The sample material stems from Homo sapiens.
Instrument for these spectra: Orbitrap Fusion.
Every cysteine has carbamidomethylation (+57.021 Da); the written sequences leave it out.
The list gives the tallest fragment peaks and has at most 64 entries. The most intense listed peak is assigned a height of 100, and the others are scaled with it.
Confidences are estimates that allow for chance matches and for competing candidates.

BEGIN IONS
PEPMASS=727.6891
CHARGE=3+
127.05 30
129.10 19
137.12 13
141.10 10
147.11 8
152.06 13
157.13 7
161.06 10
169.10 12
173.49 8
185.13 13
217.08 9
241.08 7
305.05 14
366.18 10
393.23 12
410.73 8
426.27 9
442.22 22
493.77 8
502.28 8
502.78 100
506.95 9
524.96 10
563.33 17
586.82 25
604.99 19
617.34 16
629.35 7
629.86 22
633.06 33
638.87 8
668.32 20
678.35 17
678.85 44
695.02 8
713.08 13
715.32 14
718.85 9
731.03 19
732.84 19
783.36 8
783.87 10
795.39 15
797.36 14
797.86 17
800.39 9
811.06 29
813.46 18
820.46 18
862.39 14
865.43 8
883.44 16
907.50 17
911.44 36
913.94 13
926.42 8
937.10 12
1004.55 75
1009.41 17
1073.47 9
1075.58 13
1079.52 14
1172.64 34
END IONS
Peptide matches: {"ALS[Phospho]GR[Label:13C(6)15N(4)]AS[Phospho]PVPAPSSGLHAAVR[Label:13C(6)15N(4)]": "very strong"}
Elemental formula: C74[13C]12H147N21[15N]8O32P2; Explained intensity: 44%; Protein match: NHS-like protein 3 (NHSL3, Q9P206); Protein positions: 856-876; Organism: Homo sapiens; Order not fixed by the main ion series: A1-L2, S3-V9, S14-L16, A18-R21
Explained peaks: 502.78: y(10)^2+, 1004.55: y(10), 911.44: b(9)-H3PO4, 1172.64: y(12), 586.82: y(12)^2+, 442.22: PSSGL internal, 820.46: y(8), 907.50: y(9), 1009.41: b(9), 563.33: y(5), 795.39: y(16)-NH3^2+, 715.32: b(7)-H3PO4, 1079.52: b(11)-H3PO4, 185.13: b(2), 1075.58: y(11), 169.10: PA internal, 141.10: PA-CO internal, 426.27: y(4), 493.77: y(10)-H2O^2+, 410.73: y(8)^2+, 157.13: a(2)